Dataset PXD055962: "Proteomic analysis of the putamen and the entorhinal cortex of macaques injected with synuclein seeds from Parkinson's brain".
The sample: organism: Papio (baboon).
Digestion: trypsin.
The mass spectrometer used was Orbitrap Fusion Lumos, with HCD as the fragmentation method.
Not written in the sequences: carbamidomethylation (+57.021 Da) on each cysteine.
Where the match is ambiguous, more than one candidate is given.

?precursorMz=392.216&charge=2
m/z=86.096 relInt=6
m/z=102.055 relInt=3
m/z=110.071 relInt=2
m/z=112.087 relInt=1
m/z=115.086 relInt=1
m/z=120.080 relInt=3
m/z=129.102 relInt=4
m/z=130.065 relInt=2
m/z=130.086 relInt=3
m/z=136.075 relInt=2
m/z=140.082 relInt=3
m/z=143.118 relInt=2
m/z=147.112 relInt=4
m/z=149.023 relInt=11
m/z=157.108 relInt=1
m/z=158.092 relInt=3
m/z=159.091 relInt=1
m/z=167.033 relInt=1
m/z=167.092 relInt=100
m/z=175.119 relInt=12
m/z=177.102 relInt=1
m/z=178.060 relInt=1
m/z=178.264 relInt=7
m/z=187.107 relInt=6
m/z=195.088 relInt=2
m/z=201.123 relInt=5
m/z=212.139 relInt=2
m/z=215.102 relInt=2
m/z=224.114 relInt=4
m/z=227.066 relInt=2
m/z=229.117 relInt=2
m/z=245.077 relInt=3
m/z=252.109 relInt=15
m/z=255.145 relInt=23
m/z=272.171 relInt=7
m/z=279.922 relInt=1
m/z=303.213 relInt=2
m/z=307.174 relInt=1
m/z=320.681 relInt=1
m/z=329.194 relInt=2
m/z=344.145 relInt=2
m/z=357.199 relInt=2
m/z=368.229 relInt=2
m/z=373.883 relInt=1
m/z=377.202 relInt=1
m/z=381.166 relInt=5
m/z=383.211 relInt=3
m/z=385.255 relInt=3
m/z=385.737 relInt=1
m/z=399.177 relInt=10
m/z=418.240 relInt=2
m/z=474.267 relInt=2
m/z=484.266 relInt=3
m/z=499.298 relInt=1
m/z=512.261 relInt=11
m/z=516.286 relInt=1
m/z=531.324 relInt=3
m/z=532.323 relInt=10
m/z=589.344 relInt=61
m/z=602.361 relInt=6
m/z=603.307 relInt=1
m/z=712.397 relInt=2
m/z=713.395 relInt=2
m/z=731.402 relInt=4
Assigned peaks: 175.119 is y1; 272.171 is y2; 329.194 is y3; 589.344 is y5; 195.088 is b2; 512.261 is b5; 157.108 is y1-H2O; 158.092 is y1-NH3; 255.145 is y2-NH3; 167.092 is a2; 484.266 is a5; 383.211 is prec-H2O 2+; 86.096 is immonium L/I; 110.071 is immonium H; 112.087 is immonium R-NH3; 120.080 is immonium F
ID: HGIFGPR (medium)
Observed mass: 782.417 Da